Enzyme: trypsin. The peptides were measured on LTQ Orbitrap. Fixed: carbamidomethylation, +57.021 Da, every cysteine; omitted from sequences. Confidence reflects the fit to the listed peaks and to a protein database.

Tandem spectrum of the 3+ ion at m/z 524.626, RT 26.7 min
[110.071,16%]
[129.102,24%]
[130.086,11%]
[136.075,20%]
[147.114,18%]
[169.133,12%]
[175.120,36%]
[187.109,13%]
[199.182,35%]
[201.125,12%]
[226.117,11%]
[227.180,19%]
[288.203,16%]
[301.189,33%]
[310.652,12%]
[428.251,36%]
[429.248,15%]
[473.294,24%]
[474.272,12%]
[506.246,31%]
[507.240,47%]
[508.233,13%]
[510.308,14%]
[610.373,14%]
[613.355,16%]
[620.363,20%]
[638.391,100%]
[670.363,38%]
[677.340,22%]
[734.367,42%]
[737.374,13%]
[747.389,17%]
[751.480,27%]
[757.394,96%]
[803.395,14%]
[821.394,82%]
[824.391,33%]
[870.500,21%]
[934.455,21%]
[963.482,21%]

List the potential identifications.
KPTTPIISGGM(+15.99)NALR (prob. 99%)

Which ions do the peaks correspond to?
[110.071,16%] ?
[129.102,24%] ?
[130.086,11%] ?
[136.075,20%] ?
[147.114,18%] ?
[169.133,12%] ?
[175.120,36%] y1
[187.109,13%] ?
[199.182,35%] ?
[201.125,12%] ?
[226.117,11%] ?
[227.180,19%] ?
[288.203,16%] y2
[301.189,33%] ?
[310.652,12%] ?
[428.251,36%] b4
[429.248,15%] ?
[473.294,24%] ?
[474.272,12%] ?
[506.246,31%] ?
[507.240,47%] ?
[508.233,13%] ?
[510.308,14%] ?
[610.373,14%] ?
[613.355,16%] ?
[620.363,20%] ?
[638.391,100%] b6
[670.363,38%] y7-CH4SO
[677.340,22%] y6
[734.367,42%] y7
[737.374,13%] ?
[747.389,17%] ?
[751.480,27%] b7
[757.394,96%] y8-CH4SO
[803.395,14%] y8-H2O
[821.394,82%] y8
[824.391,33%] ?
[870.500,21%] ?
[934.455,21%] ?
[963.482,21%] ?

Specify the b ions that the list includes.
b4, b6 and b7.

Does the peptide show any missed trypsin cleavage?
No missed sites.